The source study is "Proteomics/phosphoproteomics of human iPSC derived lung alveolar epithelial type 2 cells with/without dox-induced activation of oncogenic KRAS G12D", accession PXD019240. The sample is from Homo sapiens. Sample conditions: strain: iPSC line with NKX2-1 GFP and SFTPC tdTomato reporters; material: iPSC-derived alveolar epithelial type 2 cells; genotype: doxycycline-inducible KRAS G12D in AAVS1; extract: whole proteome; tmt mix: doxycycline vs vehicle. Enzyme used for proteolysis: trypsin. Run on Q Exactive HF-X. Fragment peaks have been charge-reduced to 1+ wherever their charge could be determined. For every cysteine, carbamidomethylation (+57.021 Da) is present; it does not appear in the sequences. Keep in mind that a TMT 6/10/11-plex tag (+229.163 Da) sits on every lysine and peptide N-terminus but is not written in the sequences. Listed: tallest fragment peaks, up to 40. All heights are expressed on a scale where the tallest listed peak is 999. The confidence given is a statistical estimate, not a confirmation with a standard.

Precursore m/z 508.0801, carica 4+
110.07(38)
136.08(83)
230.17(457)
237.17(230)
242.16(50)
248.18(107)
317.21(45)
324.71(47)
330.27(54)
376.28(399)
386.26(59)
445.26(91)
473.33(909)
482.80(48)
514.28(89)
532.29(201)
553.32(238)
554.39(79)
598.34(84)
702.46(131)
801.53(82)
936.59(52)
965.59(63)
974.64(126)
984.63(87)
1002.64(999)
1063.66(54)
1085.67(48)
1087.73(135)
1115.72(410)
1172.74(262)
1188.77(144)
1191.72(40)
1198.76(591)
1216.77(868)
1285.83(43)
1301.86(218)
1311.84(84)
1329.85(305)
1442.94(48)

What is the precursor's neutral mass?
Applying (m/z − 1.00728) × 4 yields 2028.291 Da.

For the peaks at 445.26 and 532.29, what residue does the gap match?
A gap of 87.03 fits serine (S), residue mass 87.03.

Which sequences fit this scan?
SGASLKLTLLNPK - 99%

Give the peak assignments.
376.28 is y1 | 473.33 is y2 | 237.17 is y2++ | 317.21 is b1 | 445.26 is b3 | 532.29 is b4 | 1002.64 is b6 | 1115.72 is b7 | 1216.77 is b8 | 1329.85 is b9 | 1442.94 is b10 | 514.28 is b4-H2O | 984.63 is b6-H2O | 1198.76 is b8-H2O | 1311.84 is b9-H2O | 974.64 is a6 | 1087.73 is a7 | 1188.77 is a8 | 1301.86 is a9 | 230.17 is intact tag

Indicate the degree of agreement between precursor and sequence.
The calculated m/z equals 508.0802; accordingly, the error equals -0.1 ppm.